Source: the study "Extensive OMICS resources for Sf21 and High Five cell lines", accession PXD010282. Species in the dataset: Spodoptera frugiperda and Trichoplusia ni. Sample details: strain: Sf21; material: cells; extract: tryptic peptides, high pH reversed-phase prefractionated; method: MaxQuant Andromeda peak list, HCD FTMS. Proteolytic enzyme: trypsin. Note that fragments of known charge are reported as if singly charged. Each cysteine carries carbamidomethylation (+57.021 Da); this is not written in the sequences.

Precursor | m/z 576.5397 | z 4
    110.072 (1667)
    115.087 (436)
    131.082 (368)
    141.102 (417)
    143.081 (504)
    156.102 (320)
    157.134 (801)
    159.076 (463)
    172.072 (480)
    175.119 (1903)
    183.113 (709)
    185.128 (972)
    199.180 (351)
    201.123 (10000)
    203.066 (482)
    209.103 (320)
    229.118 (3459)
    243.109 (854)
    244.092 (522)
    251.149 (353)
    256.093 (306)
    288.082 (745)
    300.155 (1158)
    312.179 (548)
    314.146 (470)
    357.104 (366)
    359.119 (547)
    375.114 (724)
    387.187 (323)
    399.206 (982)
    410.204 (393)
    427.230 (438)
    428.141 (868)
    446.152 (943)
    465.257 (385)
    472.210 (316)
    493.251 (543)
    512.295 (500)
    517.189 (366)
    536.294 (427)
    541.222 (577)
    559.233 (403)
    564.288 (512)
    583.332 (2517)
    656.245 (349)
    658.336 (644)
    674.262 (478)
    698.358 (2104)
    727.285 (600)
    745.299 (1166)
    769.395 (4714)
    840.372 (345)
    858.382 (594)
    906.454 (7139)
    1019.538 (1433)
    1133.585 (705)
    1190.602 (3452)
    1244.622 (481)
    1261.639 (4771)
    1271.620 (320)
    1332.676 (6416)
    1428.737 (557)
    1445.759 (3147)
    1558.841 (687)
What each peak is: 110.072: imm. H, 115.087: internal AA-CO, 131.082: internal AS-CO, 143.081: internal AA, 157.134: internal LA-CO, 159.076: internal AS, 172.072: internal GN, 175.119: y1, 185.128: internal LA, 201.123: a2, 203.066: internal SD, 209.103: internal HA, 229.118: b2, 243.109: internal AGN, 244.092: internal GDA, 251.149: internal LH, 288.082: internal DGD, 300.155: b3, 312.179: y2, 314.146: internal AAGN, 359.119: internal DGDA, 375.114: internal SDGD, 387.187: b4, 399.206: y3, 512.295: y4, 541.222: b6-H2O, 559.233: b6, 583.332: y5, 674.262: b7, 698.358: y6, 727.285: b8-H2O, 745.299: b8, 769.395: y7, 840.372: b9-H2O, 858.382: b9, 906.454: y8, 1019.538: y9, 1133.585: y10, 1190.602: y11, 1244.622: y12-NH3, 1261.639: y12, 1332.676: y13, 1428.737: y14-NH3, 1445.759: y14, 1558.841: y15
Proposed peptide: DLASDGDALLAAGNLHADALSHR
How sure: near certain
Could also be: none found
Formula: C96H155N31O35; Monoisotopic mass: 2302.1302 Da; Error: -0.2 ppm; Explained intensity: 89%; Protein match: Spectrin alpha chain isoform X1 (LOC118262349, A0A9R0DVP7); Observed mass: 2302.130 Da